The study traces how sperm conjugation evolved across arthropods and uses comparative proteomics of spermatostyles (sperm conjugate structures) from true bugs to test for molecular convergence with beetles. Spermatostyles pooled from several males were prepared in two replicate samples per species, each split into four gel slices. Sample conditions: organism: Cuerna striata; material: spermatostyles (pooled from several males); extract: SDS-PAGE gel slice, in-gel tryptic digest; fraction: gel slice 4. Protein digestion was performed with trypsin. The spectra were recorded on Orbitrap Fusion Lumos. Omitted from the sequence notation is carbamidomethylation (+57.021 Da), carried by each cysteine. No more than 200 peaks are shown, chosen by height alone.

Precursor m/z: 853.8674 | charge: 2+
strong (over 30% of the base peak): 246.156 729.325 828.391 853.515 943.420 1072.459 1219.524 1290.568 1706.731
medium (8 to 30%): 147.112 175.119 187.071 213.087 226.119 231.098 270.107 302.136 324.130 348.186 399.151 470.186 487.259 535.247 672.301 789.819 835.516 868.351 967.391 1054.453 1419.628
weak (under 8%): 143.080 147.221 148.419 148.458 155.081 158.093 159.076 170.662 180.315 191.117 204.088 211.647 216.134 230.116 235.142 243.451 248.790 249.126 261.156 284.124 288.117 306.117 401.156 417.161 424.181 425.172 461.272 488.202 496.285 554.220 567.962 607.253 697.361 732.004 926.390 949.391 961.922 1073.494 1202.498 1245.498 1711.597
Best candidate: DATEAFEDVGHSSDAR (prob. 0.99)
Modified residues: none | Calculated mass: 1705.7180 Da | Precursor mass error: +1.3 ppm | Explained intensity: 58% | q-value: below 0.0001 | Measured neutral mass: 1705.720 Da | Order taken from the database: D1-A2, S12-D14
Peaks accounted for: 175.119 [y_1], 246.156 [y_2], 535.247 [y_5], 672.301 [y_6], 729.325 [y_7], 828.391 [y_8], 943.420 [y_9], 1072.459 [y_10], 1219.524 [y_11], 1290.568 [y_12], 1419.628 [y_13], 187.071 [b_2], 288.117 [b_3], 417.161 [b_4], 488.202 [b_5], 158.093 [y_1-NH3], 926.390 [y_9-NH3], 1054.453 [y_10-H2O], 1202.498 [y_11-NH3], 270.107 [b_3-H2O], 399.151 [b_4-H2O], 470.186 [b_5-H2O], 159.076 [a_2], 1706.731 [parent], 213.087 [int(TE-H2O)], 231.098 [int(TE)], 284.124 [int(ATE-H2O)], 302.136 [int(ATE)]